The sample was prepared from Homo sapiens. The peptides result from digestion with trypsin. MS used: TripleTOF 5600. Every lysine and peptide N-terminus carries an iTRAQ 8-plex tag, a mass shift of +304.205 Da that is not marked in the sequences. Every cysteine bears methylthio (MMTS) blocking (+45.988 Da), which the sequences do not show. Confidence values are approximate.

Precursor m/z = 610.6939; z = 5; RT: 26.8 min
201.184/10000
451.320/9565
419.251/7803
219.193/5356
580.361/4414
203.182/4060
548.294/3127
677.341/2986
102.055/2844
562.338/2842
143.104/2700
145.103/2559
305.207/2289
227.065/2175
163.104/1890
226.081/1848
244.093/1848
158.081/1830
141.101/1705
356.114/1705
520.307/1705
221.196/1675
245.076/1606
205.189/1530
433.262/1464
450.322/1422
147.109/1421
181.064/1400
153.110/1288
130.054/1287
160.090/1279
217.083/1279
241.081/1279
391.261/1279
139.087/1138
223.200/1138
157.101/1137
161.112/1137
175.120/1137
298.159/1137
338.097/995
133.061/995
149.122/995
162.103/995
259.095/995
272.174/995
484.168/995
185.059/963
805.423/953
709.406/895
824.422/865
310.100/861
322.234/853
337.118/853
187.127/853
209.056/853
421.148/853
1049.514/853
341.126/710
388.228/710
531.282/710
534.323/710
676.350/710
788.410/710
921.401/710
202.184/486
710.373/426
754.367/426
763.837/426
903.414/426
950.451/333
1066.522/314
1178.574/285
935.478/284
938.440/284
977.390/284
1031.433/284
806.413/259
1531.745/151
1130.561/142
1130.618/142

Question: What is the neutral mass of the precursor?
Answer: 3048.433 Da. Working: subtract the proton mass 1.00728 from the m/z, then multiply by 5.

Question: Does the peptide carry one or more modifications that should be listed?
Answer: Negative.

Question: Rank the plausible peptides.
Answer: NEEEDQKEDEEDQNEEK
Probability correct: 99%
Not ruled out: nothing close

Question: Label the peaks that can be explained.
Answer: 451.320 is y1, 580.361 is y2, 709.406 is y3, 1066.522 is y6, 419.251 is b1, 548.294 is b2, 677.341 is b3, 921.401 is b5, 805.423 is y4-H2O, 806.413 is y4-NH3, 1049.514 is y6-NH3, 531.282 is b2-NH3, 903.414 is b5-H2O, 391.261 is a1, 520.307 is a2, 102.055 is imm(E)

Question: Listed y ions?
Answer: y1, y2, y3 and y6.

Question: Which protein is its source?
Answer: High mobility group nucleosome-binding domain-containing protein 5 (HMGN5, P82970), residues 125 to 141.

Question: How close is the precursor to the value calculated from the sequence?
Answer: Theory gives m/z 610.6955; the error is then -2.6 ppm.